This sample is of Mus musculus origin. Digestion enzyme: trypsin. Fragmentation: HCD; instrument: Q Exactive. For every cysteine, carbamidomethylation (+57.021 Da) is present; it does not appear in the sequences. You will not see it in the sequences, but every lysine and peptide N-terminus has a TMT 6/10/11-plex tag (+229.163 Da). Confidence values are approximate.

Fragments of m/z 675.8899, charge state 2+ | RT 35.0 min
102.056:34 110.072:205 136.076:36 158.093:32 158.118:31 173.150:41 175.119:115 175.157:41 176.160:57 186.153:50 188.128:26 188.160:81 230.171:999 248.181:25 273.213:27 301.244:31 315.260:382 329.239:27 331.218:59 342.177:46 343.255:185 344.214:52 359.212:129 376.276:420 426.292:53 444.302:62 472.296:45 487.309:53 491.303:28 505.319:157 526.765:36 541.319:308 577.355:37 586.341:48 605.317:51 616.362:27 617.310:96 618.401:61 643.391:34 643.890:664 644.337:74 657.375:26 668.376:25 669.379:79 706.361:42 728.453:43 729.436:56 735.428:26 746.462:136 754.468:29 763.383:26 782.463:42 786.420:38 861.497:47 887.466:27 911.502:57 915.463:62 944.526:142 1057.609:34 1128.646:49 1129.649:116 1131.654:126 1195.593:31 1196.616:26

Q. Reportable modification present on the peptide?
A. Yes, modified as follows: oxidation on M2.

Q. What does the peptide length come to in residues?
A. Number of residues: 7.

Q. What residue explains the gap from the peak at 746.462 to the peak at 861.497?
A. Gap 115.035: aspartate (D), residue mass 115.027.

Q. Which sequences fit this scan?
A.
- IM(+15.99)DQIEK: 99%

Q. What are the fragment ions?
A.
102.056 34 Imm-E
110.072 205 ?
136.076 36 ?
158.093 32 ?
158.118 31 ?
173.150 41 ?
175.119 115 ?
175.157 41 ?
176.160 57 ?
186.153 50 ?
188.128 26 ?
188.160 81 ?
230.171 999 tag ion
248.181 25 ?
273.213 27 ?
301.244 31 ?
315.260 382 a1+
329.239 27 ?
331.218 59 ?
342.177 46 ?
343.255 185 b1+
344.214 52 ?
359.212 129 ?
376.276 420 y1+
426.292 53 b2-CH4SO+
444.302 62 ?
472.296 45 ?
487.309 53 y2-H2O+
491.303 28 ?
505.319 157 y2+
526.765 36 ?
541.319 308 b3-CH4SO+
577.355 37 ?
586.341 48 ?
605.317 51 b3+
616.362 27 ?
617.310 96 ?
618.401 61 y3+
643.391 34 ?
643.890 664 p-CH4SO++
644.337 74 ?
657.375 26 ?
668.376 25 ?
669.379 79 b4-CH4SO+
706.361 42 ?
728.453 43 y4-H2O+
729.436 56 y4-NH3+
735.428 26 ?
746.462 136 y4+
754.468 29 ?
763.383 26 ?
782.463 42 b5-CH4SO+
786.420 38 ?
861.497 47 y5+
887.466 27 ?
911.502 57 b6-CH4SO+
915.463 62 ?
944.526 142 y6-CH4SO+
1057.609 34 ?
1128.646 49 ?
1129.649 116 ?
1131.654 126 ?
1195.593 31 ?
1196.616 26 ?